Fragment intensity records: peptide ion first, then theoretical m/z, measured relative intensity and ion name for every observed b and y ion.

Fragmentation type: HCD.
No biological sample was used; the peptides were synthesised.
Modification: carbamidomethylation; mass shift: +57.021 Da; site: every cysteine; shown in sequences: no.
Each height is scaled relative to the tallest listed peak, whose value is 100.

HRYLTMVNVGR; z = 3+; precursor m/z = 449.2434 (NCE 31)
147.587 (2) b2++
175.119 (9) y1
223.130 (1) y4++
229.119 (6) b3++
232.140 (16) y2
272.664 (3) y5++
285.661 (14) b4++
294.167 (5) b2
331.209 (22) y3
336.185 (36) b5++
338.184 (1) y6++
401.705 (29) b6++
445.252 (100) y4
451.239 (9) b7++
457.231 (6) b3
508.261 (7) b8++
544.320 (54) y5
570.315 (9) b4
604.832 (5) y10++
671.362 (22) b5
675.361 (19) y6
776.408 (6) y7
802.403 (27) b6
901.471 (3) b7
1015.514 (1) b8

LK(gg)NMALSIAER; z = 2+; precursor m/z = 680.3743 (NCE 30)
175.119 (7) y1
304.162 (3) y2
356.229 (13) b2
375.199 (11) y3
470.272 (10) b3
488.283 (5) y4
575.315 (26) y5
601.313 (4) b4
623.832 (20) y10++
672.350 (7) b5
688.399 (22) y6
759.436 (35) y7
785.434 (4) b6
872.466 (2) b7
890.476 (27) y8
1004.519 (100) y9
1246.657 (1) y10

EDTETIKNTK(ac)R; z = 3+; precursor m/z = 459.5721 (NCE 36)
175.119 (19) y1
245.077 (4) b2
344.709 (41) y5++
345.224 (16) y2
346.124 (1) b3
401.251 (12) y6++
446.272 (30) y3
451.775 (20) y7++
516.296 (9) y8++
560.315 (100) y4
566.820 (9) y9++
624.333 (3) y10++
688.410 (82) y5
801.494 (15) y6
902.542 (13) y7
1031.584 (1) y8

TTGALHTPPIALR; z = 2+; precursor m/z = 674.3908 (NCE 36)
175.119 (16) y1
203.103 (4) b2
260.124 (10) b3
288.203 (3) y2
331.161 (14) b4
359.240 (3) y3
452.772 (4) y8++
569.377 (8) y5
573.343 (1) y11++
581.304 (9) b6
666.430 (100) y6
682.352 (6) b7
767.477 (40) y7
904.536 (36) y8
1017.620 (8) y9
1145.679 (7) y11

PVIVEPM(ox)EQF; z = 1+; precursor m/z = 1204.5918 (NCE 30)
166.086 (1) y1
197.128 (23) b2
294.145 (4) y2
310.213 (29) b3
409.281 (15) b4
423.187 (4) y3
538.324 (17) b5
570.223 (5) y4
635.376 (3) b6
667.276 (100) y5
782.412 (2) b7
796.318 (4) y6
911.454 (2) b8
1039.513 (2) b9

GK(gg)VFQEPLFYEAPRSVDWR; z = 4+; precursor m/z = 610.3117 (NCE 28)
175.119 (3) y1
300.167 (6) b2
337.685 (5) b5++
361.198 (65) y2
399.235 (12) b3
402.206 (5) b6++
450.732 (5) b7++
458.243 (2) y7++
476.225 (4) y3
493.762 (11) y8++
507.274 (2) b8++
545.947 (35) y13+++
558.283 (17) y9++
575.294 (1) y4
580.809 (1) b9++
639.815 (48) y10++
662.326 (2) y5
674.362 (16) b5
713.349 (100) y11++
755.376 (4) b18+++
769.891 (30) y12++
803.405 (28) b6
810.906 (2) b13++
818.427 (94) y6
882.939 (9) y14++
900.457 (2) b7
946.968 (2) y15++
1013.541 (7) b8
1160.610 (1) b9

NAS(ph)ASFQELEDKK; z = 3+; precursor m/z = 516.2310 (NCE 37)
138.108 (4) y2++
147.113 (40) y1
186.087 (24) b2
275.208 (100) y2
316.684 (7) y5++
353.086 (3) b3
390.235 (45) y3
511.155 (7) b5
518.769 (14) y8++
519.277 (67) y4
562.285 (13) y9++
632.361 (65) y5
761.404 (58) y6
889.463 (28) y7
1036.531 (13) y8
1123.563 (7) y9